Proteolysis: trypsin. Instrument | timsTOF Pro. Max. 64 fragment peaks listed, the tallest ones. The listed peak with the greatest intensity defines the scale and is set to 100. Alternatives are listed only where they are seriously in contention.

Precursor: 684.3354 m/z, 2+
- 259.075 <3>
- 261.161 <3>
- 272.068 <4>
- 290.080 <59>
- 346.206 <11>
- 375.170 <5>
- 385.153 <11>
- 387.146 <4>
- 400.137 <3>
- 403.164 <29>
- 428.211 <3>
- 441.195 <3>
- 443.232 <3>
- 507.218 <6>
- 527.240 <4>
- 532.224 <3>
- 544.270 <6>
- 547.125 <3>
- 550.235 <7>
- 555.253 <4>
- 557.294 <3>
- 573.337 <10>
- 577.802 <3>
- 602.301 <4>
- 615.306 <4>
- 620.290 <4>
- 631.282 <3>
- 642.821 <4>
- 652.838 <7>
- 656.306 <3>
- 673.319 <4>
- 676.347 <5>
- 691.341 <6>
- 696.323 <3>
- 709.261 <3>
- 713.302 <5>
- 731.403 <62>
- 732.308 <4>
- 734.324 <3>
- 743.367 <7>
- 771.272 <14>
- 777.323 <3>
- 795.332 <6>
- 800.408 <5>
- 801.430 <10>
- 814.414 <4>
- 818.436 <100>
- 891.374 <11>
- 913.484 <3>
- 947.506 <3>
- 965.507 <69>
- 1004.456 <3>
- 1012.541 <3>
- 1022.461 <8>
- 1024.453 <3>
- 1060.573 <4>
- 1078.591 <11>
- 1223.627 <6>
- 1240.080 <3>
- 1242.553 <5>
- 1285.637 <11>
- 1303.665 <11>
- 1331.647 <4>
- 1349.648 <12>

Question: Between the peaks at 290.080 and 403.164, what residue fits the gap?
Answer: The separation is 113.084, consistent with leucine or isoleucine (L/I) at residue mass 113.084.

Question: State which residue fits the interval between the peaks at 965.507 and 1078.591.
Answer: It works out to 113.084, which fits leucine or isoleucine (L/I) (residue mass 113.084).

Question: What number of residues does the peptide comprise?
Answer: The peptide has 13 residues.

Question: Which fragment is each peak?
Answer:
| m/z | ion |
|---|---|
| 818.436 | y(9) |
| 965.507 | y(10) |
| 731.403 | y(8) |
| 290.080 | b(2) |
| 403.164 | b(3) |
| 346.206 | y(4) |
| 1078.591 | y(11) |
| 385.153 | b(3)-H2O |
| 891.374 | b(8)-H2O |
| 573.337 | y(6) |
| 1022.461 | b(9) |
| 550.235 | b(4) |
| 795.332 | b(7) |
| 375.170 | a(3) |
| 1060.573 | y(11)-H2O |
| 272.068 | b(2)-H2O |
| 777.323 | b(7)-H2O |
| 261.161 | LF internal |
| 1004.456 | b(9)-H2O |
| 532.224 | b(4)-H2O |
| 947.506 | y(10)-H2O |

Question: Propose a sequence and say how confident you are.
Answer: [Formyl]-NM[Oxidation]LFSGTNIAAGK, probability 85%; something else, probability 15%